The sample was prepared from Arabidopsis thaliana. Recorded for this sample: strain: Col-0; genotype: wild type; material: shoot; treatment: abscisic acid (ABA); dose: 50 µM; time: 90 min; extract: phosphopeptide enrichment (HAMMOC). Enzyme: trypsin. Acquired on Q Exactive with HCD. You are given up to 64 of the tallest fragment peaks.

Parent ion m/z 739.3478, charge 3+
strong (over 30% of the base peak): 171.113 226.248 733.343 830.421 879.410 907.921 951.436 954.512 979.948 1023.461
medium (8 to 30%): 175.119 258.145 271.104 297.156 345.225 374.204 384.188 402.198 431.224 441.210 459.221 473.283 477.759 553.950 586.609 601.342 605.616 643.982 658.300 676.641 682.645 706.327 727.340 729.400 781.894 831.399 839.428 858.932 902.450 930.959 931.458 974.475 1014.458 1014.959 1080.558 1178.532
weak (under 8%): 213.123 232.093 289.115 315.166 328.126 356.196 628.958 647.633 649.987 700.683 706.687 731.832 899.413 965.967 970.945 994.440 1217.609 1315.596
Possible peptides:
1. GLSGSGPPTFHGS[Phospho]PQQQQGLR: 99%
Molecular formula: C91H143N30O33P
Calculated mass: 2215.0171 Da
Share of listed intensity explained: 81%
Order not shown by the fragments: G1-L2, P7-T9, G12-S13, P14-Q15, G19-L20
Peak annotations: 171.113 = b2, 175.119 = y1, 232.093 = int(SGS), 258.145 = b3, 289.115 = int(SGSG), 297.156 = b4-H2O, 315.166 = b4, 345.225 = y3, 374.204 = a5, 384.188 = b5-H2O, 402.198 = b5, 431.224 = a6, 441.210 = b6-H2O, 459.221 = b6, 473.283 = y4, 477.759 = y8²⁺, 601.342 = y5, 658.300 = y11²⁺, 682.645 = y19³⁺, 706.687 = parent-H3PO4³⁺, 729.400 = y6, 731.832 = y12²⁺, 733.343 = parent-H2O³⁺, 781.894 = y14-H3PO4²⁺, 830.421 = y15-H3PO4²⁺, 858.932 = y16-H3PO4²⁺, 879.410 = y15²⁺, 899.413 = y16-NH3²⁺, 902.450 = y17-H3PO4²⁺, 907.921 = y16²⁺, 930.959 = y18-H3PO4²⁺, 931.458 = y18-H3PO4²⁺ iso1, 951.436 = y17²⁺, 954.512 = y8, 970.945 = y18-H2O²⁺, 974.475 = y19-H3PO4²⁺, 979.948 = y18²⁺, 1014.458 = y19-H2O²⁺, 1014.959 = y19-NH3²⁺, 1023.461 = y19²⁺, 1080.558 = y10-H3PO4, 1178.532 = y10, 1217.609 = y11-H3PO4, 1315.596 = y11